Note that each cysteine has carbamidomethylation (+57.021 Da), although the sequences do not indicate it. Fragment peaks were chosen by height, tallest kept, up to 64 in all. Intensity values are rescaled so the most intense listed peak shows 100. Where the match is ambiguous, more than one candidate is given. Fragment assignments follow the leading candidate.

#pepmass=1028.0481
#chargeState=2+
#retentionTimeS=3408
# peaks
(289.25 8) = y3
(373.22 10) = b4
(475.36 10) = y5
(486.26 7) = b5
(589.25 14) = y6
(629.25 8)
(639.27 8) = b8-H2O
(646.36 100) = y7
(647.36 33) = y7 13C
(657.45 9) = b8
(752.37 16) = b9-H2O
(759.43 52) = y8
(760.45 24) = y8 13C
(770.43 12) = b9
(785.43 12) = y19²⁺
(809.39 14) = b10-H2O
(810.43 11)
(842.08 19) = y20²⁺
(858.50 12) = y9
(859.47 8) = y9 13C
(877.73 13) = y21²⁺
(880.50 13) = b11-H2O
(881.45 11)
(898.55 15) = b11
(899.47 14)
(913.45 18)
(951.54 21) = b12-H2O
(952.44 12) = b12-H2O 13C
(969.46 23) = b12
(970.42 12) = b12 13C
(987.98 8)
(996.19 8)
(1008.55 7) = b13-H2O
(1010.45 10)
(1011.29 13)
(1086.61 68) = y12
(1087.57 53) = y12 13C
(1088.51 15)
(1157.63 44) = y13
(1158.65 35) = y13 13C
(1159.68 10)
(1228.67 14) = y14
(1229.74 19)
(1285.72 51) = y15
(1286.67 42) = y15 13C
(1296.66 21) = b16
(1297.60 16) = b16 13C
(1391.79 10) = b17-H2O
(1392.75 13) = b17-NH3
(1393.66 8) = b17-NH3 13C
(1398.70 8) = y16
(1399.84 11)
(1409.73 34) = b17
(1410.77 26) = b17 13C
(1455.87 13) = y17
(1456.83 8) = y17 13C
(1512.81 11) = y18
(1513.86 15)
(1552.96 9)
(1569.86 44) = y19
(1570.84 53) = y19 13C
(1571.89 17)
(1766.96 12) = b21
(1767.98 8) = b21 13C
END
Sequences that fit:
- TEAAIGGGLGAAGGNVIGNSVGGR: 99%
Modifications: none
Matched intensity: 85%
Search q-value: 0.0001
Stretches of unproven order: T1-A3, G13-N15, S20-V21, G22-R24

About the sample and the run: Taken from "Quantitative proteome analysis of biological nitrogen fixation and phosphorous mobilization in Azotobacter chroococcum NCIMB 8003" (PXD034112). Label-free quantitative proteomics of the free-living diazotroph Azotobacter chroococcum grown under nitrogen-fixing (diazotrophic) and/or phosphorus-mobilizing conditions. Cells were sampled at matched growth and consumption rates to compare proteome changes between conditions. The dataset was later reanalysed to test how statistical methods affect functional enrichment. Sample details: organism: Azotobacter chroococcum; strain: NCIMB 8003; material: cells. Cleavage enzyme: trypsin. The fragmentation method was CID, and the measurements were made on Orbitrap Fusion. Fragment tolerance: 0.5 m/z.